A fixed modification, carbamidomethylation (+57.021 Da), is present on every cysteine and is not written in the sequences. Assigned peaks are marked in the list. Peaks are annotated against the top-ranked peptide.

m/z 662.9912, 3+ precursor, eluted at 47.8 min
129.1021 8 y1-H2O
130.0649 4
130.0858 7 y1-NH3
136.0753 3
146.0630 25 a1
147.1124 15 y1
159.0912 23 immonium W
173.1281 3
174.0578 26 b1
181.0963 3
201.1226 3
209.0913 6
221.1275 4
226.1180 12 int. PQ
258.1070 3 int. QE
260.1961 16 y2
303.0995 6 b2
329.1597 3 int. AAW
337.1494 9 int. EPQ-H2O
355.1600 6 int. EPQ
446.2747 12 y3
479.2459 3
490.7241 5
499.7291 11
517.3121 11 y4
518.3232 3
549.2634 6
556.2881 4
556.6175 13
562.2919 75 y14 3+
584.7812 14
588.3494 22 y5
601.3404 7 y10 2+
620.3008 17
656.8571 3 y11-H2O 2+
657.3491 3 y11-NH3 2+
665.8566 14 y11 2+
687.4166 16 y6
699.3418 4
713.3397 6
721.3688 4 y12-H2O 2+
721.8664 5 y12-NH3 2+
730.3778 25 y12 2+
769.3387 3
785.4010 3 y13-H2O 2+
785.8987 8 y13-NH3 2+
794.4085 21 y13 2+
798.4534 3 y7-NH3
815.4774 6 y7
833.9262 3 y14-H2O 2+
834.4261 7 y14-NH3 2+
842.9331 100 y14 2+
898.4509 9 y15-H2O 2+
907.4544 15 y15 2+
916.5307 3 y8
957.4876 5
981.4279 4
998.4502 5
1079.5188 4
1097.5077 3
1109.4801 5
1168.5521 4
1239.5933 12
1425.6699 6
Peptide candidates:
1) (+42.01)-MEPQEERETQVAAWLK - confident, 99%
Modified residues: acetylation on the N-terminus; Molecular formula: C86H135N23O29S; Calculated monoisotopic mass: 1985.9517 Da; Share of listed intensity explained: 77%; Protein match: HAUS augmin-like complex subunit 1 (HAUS1, Q96CS2); Location: 1-16; Species: Homo sapiens; Order taken from the database: R7-E8

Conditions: The sample material stems from Homo sapiens. The proteins underwent trypsin digestion. Spectra were acquired by HCD fragmentation.